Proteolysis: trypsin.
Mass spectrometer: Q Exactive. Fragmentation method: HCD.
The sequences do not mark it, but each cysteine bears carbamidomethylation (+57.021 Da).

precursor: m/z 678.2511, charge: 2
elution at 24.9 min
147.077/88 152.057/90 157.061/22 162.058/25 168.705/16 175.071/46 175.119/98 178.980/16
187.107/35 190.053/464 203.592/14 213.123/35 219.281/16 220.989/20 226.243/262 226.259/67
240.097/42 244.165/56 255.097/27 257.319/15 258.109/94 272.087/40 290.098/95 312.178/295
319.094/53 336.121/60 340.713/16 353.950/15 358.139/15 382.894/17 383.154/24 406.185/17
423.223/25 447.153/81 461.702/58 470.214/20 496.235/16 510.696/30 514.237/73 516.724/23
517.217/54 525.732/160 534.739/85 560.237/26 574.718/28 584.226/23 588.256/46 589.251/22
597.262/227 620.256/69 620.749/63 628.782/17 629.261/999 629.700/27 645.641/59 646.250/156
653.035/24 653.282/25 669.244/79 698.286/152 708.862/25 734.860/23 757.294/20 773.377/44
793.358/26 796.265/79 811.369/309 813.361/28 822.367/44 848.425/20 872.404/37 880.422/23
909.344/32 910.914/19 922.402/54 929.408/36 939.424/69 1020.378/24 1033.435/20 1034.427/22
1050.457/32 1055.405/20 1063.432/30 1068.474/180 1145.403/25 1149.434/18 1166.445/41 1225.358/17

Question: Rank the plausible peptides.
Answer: [Acetyl]-M[Oxidation]EQLS[Phospho]DSDHR [98%]

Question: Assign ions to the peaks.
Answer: y1 (175.119), y2 (312.178), y4 (514.237), y5 (629.261), y6 (796.265), y7 (909.344), y9 (1166.445), b1 (190.053), b2 (319.094), b3 (447.153), b4 (560.237), y6-98 (698.286), y7-98 (811.369), y7-98^2 (406.185), y8-98 (939.424), y8-17 (1020.378), y8-98^2 (470.214), y8-17^2 (510.696), y9-98 (1068.474), y9-98^2 (534.739), y9-18^2 (574.718), b2-64 (255.097), b3-64 (383.154), a1 (162.058), p-64^2 (646.250), p-18^2 (669.244), internal EQ-18 (240.097), internal EQ (258.109)

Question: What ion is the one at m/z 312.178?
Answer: m/z: 312.178 | Ion: y2 | Description: the last 2 residues (HR), charge 1+

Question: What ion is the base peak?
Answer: Ion: y5. m/z: 629.261. Corresponds to the last 5 residues (DSDHR), charge 1+.

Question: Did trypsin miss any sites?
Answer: No missed sites.